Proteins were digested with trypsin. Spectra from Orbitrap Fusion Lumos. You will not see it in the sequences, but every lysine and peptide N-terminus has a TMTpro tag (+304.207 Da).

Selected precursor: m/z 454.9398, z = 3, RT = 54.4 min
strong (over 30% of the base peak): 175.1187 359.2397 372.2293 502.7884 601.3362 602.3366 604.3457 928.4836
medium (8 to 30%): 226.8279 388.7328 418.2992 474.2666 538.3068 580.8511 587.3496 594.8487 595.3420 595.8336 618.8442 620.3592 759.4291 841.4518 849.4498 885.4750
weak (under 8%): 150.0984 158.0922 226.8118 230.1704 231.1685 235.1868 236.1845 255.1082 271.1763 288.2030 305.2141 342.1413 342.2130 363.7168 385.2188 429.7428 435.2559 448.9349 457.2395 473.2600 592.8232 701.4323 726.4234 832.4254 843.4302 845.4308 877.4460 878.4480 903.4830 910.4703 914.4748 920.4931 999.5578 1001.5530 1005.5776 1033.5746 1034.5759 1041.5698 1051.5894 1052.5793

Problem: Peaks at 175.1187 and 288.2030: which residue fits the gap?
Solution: The peaks are 113.0843 apart, matching leucine or isoleucine (L/I) with residue mass 113.0841.

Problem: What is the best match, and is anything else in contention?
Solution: LSDRLDAIR
ID confidence: high

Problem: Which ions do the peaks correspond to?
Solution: 158.0922 -> y1-17, 175.1187 -> y1, 271.1763 -> y2-17, 288.2030 -> y2, 305.2141 -> tag ion, 342.2130 -> y3-17, 359.2397 -> y3, 363.7168 -> y6-17^2+, 372.2293 -> y6^2+, 385.2188 -> int. DRL, 388.7328 -> b4^2+, 418.2992 -> b1, 429.7428 -> y7^2+, 448.9349 -> precursor-18^3+, 457.2395 -> y4-17, 473.2600 -> y8^2+, 474.2666 -> y4, 502.7884 -> b6^2+, 538.3068 -> b7^2+, 587.3496 -> y5, 594.8487 -> b8^2+, 620.3592 -> b3, 726.4234 -> y6-17, 759.4291 -> b4-17, 841.4518 -> y7-17, 928.4836 -> y8-17

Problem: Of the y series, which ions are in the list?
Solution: y1, y2, y3, y4, y5, y6, y7 and y8.

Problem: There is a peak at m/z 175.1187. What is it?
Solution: m/z 175.1187 corresponds to y1, i.e. the last residue (R), charge 1+.

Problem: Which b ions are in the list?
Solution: b1, b3, b4, b6, b7 and b8.